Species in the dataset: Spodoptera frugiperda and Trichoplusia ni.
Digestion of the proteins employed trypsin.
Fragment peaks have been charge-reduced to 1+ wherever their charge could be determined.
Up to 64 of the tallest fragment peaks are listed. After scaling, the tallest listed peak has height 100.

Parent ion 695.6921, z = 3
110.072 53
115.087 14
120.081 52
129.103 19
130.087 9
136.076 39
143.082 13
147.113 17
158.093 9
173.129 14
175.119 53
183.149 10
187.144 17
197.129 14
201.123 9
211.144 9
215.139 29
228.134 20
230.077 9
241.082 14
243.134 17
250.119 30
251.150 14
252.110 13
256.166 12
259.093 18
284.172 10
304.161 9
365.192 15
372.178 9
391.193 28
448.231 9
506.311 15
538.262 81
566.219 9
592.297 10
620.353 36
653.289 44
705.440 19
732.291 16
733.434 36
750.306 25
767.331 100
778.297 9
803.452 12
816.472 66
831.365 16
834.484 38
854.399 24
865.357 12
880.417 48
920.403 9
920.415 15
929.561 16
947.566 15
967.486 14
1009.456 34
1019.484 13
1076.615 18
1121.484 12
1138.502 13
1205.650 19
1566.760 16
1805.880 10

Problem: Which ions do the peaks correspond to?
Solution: 110.072: immonium H, 115.087: a2+, 120.081: immonium F, 143.082: b2+, 158.093: y1-NH3+, 175.119: y1+, 187.144: internal IT-CO, 197.129: internal IT-H2O, 215.139: internal IT, 228.134: internal NI, 230.077: internal ND, 241.082: internal EE-H2O, 243.134: internal LE, 251.150: internal IH, 252.110: internal HN, 256.166: b3+, 259.093: internal EE, 304.161: y2+, 365.192: internal IHN, 372.178: internal LEE, 391.193: y3+, 506.311: b5+, 538.262: y4+, 620.353: b6+, 653.289: y5+, 705.440: a7+, 733.434: b7+, 750.306: y6-NH3+, 767.331: y6+, 816.472: b8-H2O+, 834.484: b8+, 880.417: y7+, 929.561: b9-H2O+, 947.566: b9+, 1009.456: y8+, 1076.615: b10+, 1121.484: y9-NH3+, 1138.502: y9+, 1205.650: b11+

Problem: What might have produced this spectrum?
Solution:
#1 AAIIHNITLEELNDFSER, very high, 99%

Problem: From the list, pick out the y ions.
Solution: y1, y2, y3, y4, y5, y6, y7, y8 and y9.